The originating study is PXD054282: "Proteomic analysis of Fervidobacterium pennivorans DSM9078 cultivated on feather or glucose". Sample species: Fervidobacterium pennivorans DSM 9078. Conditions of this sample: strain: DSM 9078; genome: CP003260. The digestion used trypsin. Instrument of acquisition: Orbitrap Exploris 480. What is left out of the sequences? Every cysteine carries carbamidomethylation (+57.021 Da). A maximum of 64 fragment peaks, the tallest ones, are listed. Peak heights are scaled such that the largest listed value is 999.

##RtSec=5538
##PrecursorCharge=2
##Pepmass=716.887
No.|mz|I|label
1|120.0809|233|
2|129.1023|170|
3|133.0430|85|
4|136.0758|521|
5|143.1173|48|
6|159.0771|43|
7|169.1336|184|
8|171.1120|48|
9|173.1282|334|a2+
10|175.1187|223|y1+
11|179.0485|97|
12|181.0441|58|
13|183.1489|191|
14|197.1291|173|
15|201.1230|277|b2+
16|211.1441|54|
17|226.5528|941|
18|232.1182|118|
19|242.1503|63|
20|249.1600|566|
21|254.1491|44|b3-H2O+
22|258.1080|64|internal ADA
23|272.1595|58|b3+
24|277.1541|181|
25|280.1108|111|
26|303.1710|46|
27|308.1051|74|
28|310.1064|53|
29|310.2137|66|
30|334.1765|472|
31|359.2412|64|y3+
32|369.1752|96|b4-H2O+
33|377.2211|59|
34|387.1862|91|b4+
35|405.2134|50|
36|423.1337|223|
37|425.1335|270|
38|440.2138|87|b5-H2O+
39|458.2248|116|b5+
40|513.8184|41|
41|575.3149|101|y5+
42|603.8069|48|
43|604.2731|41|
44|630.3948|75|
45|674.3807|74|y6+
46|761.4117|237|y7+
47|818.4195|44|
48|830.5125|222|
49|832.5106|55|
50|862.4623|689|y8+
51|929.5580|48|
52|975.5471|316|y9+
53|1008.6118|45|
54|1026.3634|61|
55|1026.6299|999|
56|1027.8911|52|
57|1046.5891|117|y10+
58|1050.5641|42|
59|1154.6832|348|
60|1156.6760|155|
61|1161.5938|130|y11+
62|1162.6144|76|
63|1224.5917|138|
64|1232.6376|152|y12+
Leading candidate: SLADAITSVSEAIR
Estimated confidence: 99%
Modifications: none
Elemental formula: C60H105N17O23
Theoretical neutral mass: 1431.7569 Da
Cleavages seen: 10 of 13
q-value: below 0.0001
From protein: CRISPR-associated protein, Csx2 family (Ferpe_1541, H9UDL5)
Location: 205-218
Precursor neutral mass: 1431.759 Da
Order taken from the database: S1-L2, S10-E11, A12-I13